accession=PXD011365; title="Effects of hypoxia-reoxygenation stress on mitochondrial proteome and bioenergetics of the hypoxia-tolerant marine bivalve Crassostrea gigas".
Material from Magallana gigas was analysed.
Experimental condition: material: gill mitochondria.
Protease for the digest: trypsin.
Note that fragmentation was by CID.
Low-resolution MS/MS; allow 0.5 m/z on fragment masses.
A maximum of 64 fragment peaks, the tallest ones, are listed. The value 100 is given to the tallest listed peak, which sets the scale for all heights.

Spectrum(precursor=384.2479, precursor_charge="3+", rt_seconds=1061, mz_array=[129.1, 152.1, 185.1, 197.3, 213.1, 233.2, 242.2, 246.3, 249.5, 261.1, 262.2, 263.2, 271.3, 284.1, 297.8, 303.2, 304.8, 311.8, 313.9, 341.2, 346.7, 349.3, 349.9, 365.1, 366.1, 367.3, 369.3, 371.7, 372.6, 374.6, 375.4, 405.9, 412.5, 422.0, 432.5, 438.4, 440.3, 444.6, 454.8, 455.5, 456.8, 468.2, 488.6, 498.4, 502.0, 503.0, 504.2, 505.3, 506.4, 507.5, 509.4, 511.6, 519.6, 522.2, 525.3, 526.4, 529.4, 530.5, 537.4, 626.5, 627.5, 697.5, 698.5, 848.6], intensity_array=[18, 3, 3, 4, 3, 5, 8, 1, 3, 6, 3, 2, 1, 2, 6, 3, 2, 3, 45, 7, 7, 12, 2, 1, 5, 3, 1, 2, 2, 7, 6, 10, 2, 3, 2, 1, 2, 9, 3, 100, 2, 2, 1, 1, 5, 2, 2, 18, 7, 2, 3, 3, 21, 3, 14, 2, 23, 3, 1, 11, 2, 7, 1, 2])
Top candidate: IKVIAPPERK
Match probability: 99%
Modifications: none
Formula: C53H95N15O13
Error: -1.3 ppm
Backbone bonds with an ion: 7 of 9
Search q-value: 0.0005
Observed mass: 1149.722 Da
Peak identities: [(129.1, "y1-18"), (242.2, "b2"), (303.2, "y2"), (311.8, "b6(2+)"), (313.9, "y5(2+)"), (349.3, "y6(2+)"), (405.9, "y7(2+)"), (455.5, "y8(2+)"), (519.6, "y9(2+)"), (525.3, "b5"), (526.4, "b5 isotope"), (529.4, "y4"), (530.5, "y4 isotope"), (626.5, "y5"), (627.5, "y5 isotope"), (697.5, "y6"), (698.5, "y6 isotope")]